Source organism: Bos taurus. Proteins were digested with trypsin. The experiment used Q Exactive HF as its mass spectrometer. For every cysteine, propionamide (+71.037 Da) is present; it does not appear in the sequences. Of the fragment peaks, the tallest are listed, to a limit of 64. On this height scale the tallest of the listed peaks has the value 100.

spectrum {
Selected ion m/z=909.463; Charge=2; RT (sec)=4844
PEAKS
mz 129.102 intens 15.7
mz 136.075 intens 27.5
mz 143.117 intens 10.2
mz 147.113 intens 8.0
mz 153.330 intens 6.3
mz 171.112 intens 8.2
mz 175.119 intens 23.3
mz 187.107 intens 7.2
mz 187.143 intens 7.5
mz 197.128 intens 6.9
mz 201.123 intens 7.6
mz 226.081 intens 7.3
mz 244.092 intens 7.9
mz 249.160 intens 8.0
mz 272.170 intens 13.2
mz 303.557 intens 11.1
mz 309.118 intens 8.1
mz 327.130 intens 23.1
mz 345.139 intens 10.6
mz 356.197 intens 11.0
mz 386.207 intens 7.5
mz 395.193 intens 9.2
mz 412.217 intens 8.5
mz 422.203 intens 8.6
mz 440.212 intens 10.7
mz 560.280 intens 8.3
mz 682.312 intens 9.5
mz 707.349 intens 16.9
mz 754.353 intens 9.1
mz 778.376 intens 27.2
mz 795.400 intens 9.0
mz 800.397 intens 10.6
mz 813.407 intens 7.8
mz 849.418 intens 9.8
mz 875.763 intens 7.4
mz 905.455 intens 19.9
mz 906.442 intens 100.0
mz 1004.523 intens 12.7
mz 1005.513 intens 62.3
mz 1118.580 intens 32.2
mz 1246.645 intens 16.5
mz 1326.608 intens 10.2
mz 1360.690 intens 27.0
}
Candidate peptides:
- ENTLNQLVGAAFGAAGQ[Deamidated]R 95%
Modifications: deamidation on Q17 | Calculated monoisotopic mass: 1816.9068 Da | Bonds covered: 12 of 17 | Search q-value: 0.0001 | Protein's organism: Bos taurus | Order not fixed by the main ion series: E1-N2, G13-Q17
Identified fragments: y_10 = 906.44 | y_11 = 1005.51 | y_12 = 1118.58 | y_8 = 778.38 | y_14 = 1360.69 | y_1 = 175.12 | b_3-H2O = 327.13 | y_7 = 707.35 | y_13 = 1246.65 | b_4-H2O = 440.21 | b_3 = 345.14 | y_9 = 849.42 | b_6-H2O = 682.31 | b_7-H2O = 795.40 | y_6 = 560.28 | b_2 = 244.09 | b_7 = 813.41 | b_2-H2O = 226.08